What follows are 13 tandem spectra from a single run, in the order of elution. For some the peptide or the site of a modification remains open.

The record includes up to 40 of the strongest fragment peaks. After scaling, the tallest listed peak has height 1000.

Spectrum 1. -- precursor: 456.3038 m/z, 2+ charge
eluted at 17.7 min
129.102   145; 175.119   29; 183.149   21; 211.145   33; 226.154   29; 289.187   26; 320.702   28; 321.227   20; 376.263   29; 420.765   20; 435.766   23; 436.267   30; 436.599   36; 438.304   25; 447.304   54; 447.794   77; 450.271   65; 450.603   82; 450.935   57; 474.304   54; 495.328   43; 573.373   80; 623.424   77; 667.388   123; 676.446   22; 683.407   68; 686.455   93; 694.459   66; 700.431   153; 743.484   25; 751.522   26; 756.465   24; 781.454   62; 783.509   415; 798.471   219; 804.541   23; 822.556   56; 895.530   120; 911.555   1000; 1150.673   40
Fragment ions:
289.187: y3 +KAA
474.304: y5 +GK
573.373: y6 +V
686.455: y7 +L
783.509: y8 +P
226.154: b2 +KP
438.304: b4 +LV
495.328: b5 +G
623.424: b6 +K
751.522: b7 +K
376.263: b7^2
822.556: b8 +A
321.227: b3-18
211.145: b4-17^2
804.541: b8-18
447.304: precursor-18^2
447.794: precursor-17^2
Rank 1: KPLVGKKAA
Estimated confidence: 99%
Error: -3.7 ppm; Intensity explained: 32%; Taxon: Homo sapiens; Neutral mass: 910.593 Da

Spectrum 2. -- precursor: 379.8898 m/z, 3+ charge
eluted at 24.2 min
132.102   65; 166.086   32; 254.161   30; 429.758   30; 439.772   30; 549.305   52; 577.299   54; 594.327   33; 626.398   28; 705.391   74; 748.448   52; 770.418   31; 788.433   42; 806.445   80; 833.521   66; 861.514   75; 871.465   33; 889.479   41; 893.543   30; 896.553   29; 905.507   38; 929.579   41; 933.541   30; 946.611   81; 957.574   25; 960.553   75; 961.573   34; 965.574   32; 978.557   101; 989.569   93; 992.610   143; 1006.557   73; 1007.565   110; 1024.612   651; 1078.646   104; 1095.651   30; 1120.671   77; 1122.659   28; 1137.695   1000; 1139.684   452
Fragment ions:
132.102: y1 +I
254.161: b2 +RP
577.299: b4 +WH
705.391: b5 +K
806.445: b6 +T
905.507: b7 +V
1006.557: b8 +T
788.433: b6-18
549.305: a4
978.557: a8
Rank 1: RPWHKTVTI
Estimated confidence: 90%
Error: +1.9 ppm; Intensity explained: 15%; Taxon: Homo sapiens; Neutral mass: 1136.648 Da

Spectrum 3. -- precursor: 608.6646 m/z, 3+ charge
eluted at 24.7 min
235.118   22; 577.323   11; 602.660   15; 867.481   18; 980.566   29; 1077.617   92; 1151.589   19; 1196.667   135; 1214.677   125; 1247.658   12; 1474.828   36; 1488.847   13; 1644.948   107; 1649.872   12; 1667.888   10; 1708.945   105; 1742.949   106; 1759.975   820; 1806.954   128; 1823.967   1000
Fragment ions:
577.323: y4
1708.945: y13
1247.658: b10
1649.872: b13 +RVM(+15.99)
1488.847: y12-64
1644.948: y13-64
602.660: precursor-18^3
1823.967: precursor
Rank 1: DRFVMKKLNDRVM(+15.99)R
Estimated confidence: 60%
Neutral mass: 1822.972 Da

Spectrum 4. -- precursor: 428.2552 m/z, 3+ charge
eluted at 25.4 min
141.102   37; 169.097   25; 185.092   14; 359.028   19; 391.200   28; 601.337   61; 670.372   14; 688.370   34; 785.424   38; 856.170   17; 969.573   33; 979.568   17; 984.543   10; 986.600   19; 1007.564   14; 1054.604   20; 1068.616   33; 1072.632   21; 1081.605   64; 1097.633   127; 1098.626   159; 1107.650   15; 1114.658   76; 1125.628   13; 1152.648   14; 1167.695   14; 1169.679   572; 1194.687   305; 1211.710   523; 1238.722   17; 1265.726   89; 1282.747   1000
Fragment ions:
986.600: y7
1114.658: y8 +Q
1211.710: y9 +P
169.097: b2 +AP
969.573: y7-17
1097.633: y8-17
1194.687: y9-17
141.102: a2
1282.747: precursor
1098.626: y8-17 13C
Rank 1: APQVWRRRTL
Estimated confidence: 90%
Error: +1.5 ppm; Intensity explained: 67%; Taxon: Homo sapiens; Neutral mass: 1281.744 Da

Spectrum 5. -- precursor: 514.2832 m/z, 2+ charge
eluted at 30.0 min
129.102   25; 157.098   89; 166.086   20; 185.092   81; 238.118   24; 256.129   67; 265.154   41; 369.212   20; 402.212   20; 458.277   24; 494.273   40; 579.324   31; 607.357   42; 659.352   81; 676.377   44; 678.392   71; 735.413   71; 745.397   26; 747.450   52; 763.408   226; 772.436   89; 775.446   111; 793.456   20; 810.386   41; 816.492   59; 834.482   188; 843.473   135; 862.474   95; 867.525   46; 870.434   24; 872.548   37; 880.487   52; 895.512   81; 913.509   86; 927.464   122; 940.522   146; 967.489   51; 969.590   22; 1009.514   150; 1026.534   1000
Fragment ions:
166.086: y1 +F
265.154: y2 +V
402.212: y3 +H
659.352: y5 +KE
772.436: y6 +L
843.473: y7 +A
940.522: y8 +P
185.092: b2 +SP
256.129: b3 +A
369.212: b4 +L
763.408: b7 +KEH
862.474: b8 +V
238.118: b3-18
745.397: b7-18
157.098: a2
735.413: a7
834.482: a8
494.273: int KEHV
676.377: int PALKEH
Rank 1: SPALKEHVF
Estimated confidence: 99%
Error: +2.0 ppm; Intensity explained: 41%; Taxon: Homo sapiens; Neutral mass: 1026.552 Da

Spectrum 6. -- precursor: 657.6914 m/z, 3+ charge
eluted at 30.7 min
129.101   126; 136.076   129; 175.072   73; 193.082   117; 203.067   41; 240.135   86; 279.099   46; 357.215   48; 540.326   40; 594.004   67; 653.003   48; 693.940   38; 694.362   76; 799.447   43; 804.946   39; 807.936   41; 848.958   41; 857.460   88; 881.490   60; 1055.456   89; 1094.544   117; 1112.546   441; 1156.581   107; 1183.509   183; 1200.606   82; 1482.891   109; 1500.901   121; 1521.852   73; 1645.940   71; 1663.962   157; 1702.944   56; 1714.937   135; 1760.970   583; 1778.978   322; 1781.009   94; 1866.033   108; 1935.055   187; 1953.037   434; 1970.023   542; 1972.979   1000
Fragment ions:
193.082: y2 +SS
807.936: y13^2
857.460: y14^2 +V
357.215: b3 +EKV
1500.901: b12
1663.962: b13 +Y
1778.978: b14 +D
1866.033: b15 +S
175.072: y2-18
848.958: y14-17^2
240.135: b2-18
1482.891: b12-18
1645.940: b13-18
1760.970: b14-18
881.490: b14-17^2
136.076: imm Y
Rank 1: EKVKLRVLKQYDYDSS
Estimated confidence: 90%
Error: +2.6 ppm; Intensity explained: 34%; Taxon: Homo sapiens; Neutral mass: 1970.052 Da

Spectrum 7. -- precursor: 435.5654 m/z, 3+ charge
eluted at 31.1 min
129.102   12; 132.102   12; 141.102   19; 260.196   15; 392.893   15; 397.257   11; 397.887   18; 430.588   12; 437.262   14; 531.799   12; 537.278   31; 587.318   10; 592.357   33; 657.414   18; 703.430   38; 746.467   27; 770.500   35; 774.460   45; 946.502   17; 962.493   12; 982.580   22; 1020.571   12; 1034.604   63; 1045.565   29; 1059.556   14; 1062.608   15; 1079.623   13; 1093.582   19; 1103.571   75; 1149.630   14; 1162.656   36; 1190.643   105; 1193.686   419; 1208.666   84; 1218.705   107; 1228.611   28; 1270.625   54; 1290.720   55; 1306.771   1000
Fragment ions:
132.102: y1 +L
260.196: y2 +K
397.257: y3 +H
746.467: y6 +HVI
1093.582: y9 +DMT
1190.643: y10 +P
Rank 1: NPDMTHVIHKL
Estimated confidence: 90%
Error: +2.8 ppm; Intensity explained: 7%; Taxon: Homo sapiens; Neutral mass: 1303.674 Da

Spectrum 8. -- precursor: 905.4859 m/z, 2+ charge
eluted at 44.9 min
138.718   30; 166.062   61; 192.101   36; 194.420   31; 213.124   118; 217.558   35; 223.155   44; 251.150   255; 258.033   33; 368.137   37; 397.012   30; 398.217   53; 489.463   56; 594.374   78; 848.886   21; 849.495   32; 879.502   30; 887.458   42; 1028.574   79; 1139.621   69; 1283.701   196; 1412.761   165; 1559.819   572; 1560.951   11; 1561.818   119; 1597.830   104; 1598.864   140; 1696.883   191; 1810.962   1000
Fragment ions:
213.124: y2 +PP
594.374: y5 +RPK
879.502: y8 +AVD
1283.701: y12
1412.761: y13 +E
1559.819: y14 +F
1696.883: y15 +H
251.150: b2 +LH
398.217: b3 +F
1597.830: b14
223.155: a2
Rank 1: LHFEGSLFAVDRPKPP
Estimated confidence: 90%
Error: -0.1 ppm; Intensity explained: 49%; Taxon: Homo sapiens; Neutral mass: 1808.957 Da

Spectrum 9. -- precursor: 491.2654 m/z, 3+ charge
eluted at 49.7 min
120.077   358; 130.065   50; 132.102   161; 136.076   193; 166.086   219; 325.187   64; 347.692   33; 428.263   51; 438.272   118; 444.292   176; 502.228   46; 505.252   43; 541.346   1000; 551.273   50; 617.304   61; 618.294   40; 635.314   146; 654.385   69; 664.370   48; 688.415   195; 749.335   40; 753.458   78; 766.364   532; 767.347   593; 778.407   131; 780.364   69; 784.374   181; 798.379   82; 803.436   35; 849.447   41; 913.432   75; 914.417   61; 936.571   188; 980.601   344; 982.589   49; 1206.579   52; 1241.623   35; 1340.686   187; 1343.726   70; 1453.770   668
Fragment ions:
132.102: y1 +L
444.292: y4 +GRV
541.346: y5 +P
688.415: y6 +F
803.436: y7 +D
1343.726: y11
784.374: b6
1241.623: b10
1340.686: b11 +V
551.273: b4-17
766.364: b6-18
767.347: b6-17
913.432: b7-18
914.417: b7-17
Rank 1: QPRWTDFPGRVL
Estimated confidence: 99%
Error: +0.8 ppm; Intensity explained: 51%; Taxon: Homo sapiens; Neutral mass: 1470.774 Da

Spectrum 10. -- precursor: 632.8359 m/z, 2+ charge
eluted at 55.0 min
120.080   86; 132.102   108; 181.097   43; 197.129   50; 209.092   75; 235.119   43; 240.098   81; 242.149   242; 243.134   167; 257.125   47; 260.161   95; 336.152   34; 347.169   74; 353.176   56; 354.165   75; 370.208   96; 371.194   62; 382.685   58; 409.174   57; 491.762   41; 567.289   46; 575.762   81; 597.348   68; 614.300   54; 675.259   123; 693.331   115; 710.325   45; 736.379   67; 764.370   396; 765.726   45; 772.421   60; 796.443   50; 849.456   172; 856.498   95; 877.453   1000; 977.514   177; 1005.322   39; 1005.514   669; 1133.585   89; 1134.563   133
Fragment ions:
132.102: y1 +L
260.161: y2 +Q
856.498: y7
209.092: b2 +(-17.03)-QP
409.174: b4 +EA
693.331: b6 +QR
347.169: b6^2
764.370: b7 +A
382.685: b7^2
877.453: b8 +L
1005.514: b9 +Q
567.289: b10^2 +Q
242.149: y2-18
243.134: y2-17
370.208: y3-18
371.194: y3-17
181.097: a2
736.379: a7
849.456: a8
977.514: a9
257.125: int QQ
Rank 1: (-17.03)-QPEAQRALQQL
Estimated confidence: 99%
Error: +0.1 ppm; Intensity explained: 75%; Taxon: Homo sapiens; Neutral mass: 1263.657 Da

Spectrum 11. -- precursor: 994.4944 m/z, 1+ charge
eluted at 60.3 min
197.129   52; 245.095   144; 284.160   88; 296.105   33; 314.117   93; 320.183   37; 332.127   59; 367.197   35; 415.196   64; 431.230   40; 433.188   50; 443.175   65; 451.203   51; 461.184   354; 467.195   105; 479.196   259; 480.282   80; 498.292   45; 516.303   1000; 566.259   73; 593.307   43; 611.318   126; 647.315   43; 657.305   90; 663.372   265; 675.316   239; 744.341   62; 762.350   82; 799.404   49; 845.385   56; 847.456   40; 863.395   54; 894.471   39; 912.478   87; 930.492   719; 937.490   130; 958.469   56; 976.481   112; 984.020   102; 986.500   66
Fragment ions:
320.183: y3 +STL
516.303: y5 +PV
663.372: y6 +F
847.456: y8 +PS
245.095: b2 +M(+15.99)P
332.127: b3 +S
479.196: b4 +F
675.316: b6 +PV
762.350: b7 +S
863.395: b8 +T
498.292: y5-18
415.196: b4-64
461.184: b4-18
611.318: b6-64
657.305: b6-18
744.341: b7-18
799.404: b8-64
845.385: b8-18
451.203: a4
930.492: precursor-64
976.481: precursor-18
197.129: int PV
284.160: int PVS
431.230: int SFPV
Rank 1: M(+15.99)PSFPVSTL
Estimated confidence: 99%
Error: +3.0 ppm; Intensity explained: 79%; Taxon: Homo sapiens; Neutral mass: 993.487 Da

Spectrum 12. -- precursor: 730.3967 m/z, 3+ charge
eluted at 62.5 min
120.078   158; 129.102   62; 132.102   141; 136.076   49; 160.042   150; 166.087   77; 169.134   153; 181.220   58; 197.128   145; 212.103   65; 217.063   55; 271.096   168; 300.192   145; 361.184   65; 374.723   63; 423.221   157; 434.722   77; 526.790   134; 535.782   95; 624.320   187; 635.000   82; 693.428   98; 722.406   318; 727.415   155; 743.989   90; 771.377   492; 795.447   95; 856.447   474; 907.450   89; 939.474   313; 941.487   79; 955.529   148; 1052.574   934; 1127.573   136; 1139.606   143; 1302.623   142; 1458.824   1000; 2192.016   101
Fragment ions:
727.415: y6
856.447: y7 +E
955.529: y8 +V
1052.574: y9 +P
526.790: y9^2
1139.606: y10 +S
197.128: b2 +VP
423.221: b4 +PE
722.406: b7 +VTV
169.134: a2
300.192: int VTV
Rank 1: VPPEVTVLTNSPVELREPNV
Estimated confidence: 90%
Error: -2.6 ppm; Intensity explained: 41%; Taxon: Homo sapiens; Neutral mass: 2188.168 Da

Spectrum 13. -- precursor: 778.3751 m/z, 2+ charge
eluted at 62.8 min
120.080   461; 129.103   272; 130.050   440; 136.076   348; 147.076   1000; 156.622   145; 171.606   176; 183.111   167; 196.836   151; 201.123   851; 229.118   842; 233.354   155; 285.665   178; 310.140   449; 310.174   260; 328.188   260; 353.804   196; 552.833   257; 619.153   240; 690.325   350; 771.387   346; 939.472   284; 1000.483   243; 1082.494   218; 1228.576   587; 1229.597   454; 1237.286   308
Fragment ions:
147.076: y1 +Q
310.140: y2 +Y
690.325: y6
1228.576: y10
229.118: b2 +EV
328.188: b3 +V
130.050: y1-17
310.174: b3-18
201.123: a2
120.080: imm F
136.076: imm Y
Rank 1: EVVFDYLHATAYQ
Estimated confidence: 90%
Error: +0.1 ppm; Intensity explained: 61%; Taxon: Homo sapiens; Neutral mass: 1554.736 Da

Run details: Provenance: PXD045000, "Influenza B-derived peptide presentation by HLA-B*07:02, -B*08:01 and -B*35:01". The sample was taken from Homo sapiens. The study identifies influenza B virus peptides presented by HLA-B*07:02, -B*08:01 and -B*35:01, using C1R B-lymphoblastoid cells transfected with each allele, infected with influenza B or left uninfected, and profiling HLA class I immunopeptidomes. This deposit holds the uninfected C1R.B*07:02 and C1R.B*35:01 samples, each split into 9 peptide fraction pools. Experimental condition: strain: C1R.B*07:02; material: B-lymphoblastoid cells; genotype: transfected with HLA-B*07:02; treatment: uninfected; extract: HLA class I peptides immunopurified with W6/32 antibody; fraction: pool 5. There was no protease digestion in this experiment. Instrument: Q Exactive.